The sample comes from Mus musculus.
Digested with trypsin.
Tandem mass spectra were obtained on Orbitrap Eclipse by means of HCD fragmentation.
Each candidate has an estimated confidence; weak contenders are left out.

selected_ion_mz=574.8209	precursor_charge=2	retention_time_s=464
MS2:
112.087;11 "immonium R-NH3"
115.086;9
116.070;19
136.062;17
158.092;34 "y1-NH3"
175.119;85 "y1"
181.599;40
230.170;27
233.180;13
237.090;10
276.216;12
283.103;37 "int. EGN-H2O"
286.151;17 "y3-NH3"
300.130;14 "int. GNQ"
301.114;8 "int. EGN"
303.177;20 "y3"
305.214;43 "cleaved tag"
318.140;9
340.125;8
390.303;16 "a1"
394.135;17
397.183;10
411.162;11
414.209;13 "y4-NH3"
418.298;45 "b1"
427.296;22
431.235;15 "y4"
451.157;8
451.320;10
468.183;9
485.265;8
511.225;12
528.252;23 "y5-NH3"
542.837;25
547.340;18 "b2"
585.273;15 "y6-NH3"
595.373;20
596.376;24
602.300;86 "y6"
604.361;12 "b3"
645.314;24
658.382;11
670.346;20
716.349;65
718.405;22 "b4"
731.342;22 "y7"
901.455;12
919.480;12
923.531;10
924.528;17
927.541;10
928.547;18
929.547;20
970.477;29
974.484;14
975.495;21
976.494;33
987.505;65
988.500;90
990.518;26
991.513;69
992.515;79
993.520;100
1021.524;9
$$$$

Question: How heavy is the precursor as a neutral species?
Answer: 1147.627 Da = 2 × (m/z − 1.00728).

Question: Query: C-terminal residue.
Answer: Arginine, i.e. R.

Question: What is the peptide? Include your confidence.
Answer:
  (tmtpro)-IEGNQGAR (confidence 0.99)

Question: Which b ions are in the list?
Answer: b1, b2, b3 and b4.